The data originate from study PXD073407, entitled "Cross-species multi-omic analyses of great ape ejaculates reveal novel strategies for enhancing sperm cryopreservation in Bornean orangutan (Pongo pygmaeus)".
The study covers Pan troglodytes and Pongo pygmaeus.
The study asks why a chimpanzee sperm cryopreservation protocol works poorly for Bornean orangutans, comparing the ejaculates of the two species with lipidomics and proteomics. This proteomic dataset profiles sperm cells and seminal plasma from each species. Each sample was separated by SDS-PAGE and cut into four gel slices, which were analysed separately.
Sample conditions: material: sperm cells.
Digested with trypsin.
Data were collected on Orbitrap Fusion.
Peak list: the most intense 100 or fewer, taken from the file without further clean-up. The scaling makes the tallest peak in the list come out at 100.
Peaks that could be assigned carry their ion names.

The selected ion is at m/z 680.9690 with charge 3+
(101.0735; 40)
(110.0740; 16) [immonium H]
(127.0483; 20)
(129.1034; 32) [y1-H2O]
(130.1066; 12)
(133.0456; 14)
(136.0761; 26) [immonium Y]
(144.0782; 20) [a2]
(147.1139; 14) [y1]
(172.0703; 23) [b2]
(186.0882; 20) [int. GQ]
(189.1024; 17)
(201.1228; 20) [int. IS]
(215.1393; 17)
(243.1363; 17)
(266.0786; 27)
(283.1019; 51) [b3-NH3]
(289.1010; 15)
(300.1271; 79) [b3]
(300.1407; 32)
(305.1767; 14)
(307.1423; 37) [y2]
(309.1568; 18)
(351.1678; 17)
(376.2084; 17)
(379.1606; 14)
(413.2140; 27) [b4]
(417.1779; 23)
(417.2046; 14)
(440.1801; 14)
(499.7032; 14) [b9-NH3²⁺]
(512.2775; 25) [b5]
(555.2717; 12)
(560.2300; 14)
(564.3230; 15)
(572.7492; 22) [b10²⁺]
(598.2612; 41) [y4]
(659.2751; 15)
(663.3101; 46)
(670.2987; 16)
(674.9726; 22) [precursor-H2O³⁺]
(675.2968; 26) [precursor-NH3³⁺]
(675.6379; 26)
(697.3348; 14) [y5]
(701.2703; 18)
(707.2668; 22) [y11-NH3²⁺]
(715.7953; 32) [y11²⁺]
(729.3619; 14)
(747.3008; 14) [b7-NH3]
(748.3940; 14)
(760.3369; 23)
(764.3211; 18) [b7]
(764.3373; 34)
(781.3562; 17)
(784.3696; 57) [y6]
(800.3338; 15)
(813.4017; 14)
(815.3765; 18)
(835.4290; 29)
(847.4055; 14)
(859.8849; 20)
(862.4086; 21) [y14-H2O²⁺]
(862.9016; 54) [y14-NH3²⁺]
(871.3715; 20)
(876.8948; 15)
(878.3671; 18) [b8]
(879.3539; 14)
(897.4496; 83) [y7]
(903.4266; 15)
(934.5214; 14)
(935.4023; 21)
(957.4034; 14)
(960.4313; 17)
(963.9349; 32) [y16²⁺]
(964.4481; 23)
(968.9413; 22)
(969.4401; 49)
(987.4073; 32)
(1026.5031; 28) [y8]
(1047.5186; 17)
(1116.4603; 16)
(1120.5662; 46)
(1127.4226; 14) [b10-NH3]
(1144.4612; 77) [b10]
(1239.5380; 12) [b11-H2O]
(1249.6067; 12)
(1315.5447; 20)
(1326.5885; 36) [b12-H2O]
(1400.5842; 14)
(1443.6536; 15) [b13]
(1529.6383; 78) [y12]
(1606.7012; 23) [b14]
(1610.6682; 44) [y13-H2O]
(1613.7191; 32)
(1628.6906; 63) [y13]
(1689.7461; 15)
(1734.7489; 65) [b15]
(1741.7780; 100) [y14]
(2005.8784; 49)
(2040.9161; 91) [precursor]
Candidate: NGQLVVDNHEISVYQC[+57.0215]K with a calcium ion in place of two protons (+37.947 Da) (unlocalised) (prob. 90%)